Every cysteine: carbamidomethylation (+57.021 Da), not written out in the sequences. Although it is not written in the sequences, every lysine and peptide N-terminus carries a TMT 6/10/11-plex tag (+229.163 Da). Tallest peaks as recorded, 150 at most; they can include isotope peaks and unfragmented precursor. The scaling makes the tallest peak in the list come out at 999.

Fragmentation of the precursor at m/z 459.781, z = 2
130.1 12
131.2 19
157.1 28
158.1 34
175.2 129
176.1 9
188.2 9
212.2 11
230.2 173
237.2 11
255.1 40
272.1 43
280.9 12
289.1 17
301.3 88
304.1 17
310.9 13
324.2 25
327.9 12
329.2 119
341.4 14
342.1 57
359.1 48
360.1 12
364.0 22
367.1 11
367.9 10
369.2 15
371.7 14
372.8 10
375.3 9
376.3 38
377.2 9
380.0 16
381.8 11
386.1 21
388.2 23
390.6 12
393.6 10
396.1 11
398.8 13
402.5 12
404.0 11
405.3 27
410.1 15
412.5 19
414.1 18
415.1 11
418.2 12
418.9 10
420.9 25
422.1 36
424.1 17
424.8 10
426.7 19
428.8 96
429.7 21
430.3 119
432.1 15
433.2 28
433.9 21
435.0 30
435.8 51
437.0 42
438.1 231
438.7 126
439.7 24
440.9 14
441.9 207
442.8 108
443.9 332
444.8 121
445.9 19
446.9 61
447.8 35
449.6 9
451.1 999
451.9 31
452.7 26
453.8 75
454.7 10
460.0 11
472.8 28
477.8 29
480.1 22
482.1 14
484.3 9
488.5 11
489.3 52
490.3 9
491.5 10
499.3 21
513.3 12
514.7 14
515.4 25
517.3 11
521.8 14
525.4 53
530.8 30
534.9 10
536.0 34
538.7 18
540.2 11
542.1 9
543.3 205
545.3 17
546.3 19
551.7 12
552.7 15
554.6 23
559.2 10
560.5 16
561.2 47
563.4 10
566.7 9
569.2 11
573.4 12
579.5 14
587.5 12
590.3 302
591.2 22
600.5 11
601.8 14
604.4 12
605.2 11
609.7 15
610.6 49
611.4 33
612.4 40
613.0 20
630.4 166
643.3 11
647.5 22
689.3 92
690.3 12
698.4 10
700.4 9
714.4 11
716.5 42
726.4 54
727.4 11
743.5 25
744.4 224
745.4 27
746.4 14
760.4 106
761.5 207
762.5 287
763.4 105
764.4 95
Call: VTLSGGR
Certainty: very likely
Alternative assignments: none
Formula: C36[13C]4H72N11[15N]O12
Calculated mass: 917.5497 Da
Intensity explained: 39%
Bond coverage: 5 of 6
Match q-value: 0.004
From protein: Tetratricopeptide repeat protein 36 (Ttc36, Q66H45)
Organism: Rattus norvegicus
Neutral mass: 917.547 Da
Cleavage: one end was not made by the enzyme
Order taken from the database: none
Matched peaks: 175.2 [y1+], 489.3 [y5+], 590.3 [y6+], 329.2 [b1+], 430.3 [b2+], 543.3 [b3+], 630.4 [b4+], 744.4 [b6+], 157.1 [y1-H2O+], 272.1 [y3-NH3+], 359.1 [y4-NH3+], 525.4 [b3-H2O+], 612.4 [b4-H2O+], 726.4 [b6-H2O+], 301.3 [a1+], 515.4 [a3+], 716.5 [a6+], 451.1 [p-H2O++], 360.1 [y4-NH3+ iso1], 490.3 [y5+ iso1], 591.2 [y6+ iso1], 727.4 [b6-H2O+ iso1], 745.4 [b6+ iso1]

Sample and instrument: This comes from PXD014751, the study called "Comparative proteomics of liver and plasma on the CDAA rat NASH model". Derived from Rattus norvegicus. Experimental condition: strain: Han Wistar (RjHan:WI); time: 12 weeks on diet; diet: CDAA and CSAA animals mixed in one TMT plex. Cleavage enzyme: trypsin. Acquisition: CID on Orbitrap Fusion Lumos. Low-resolution MS/MS; allow 0.5 m/z on fragment masses.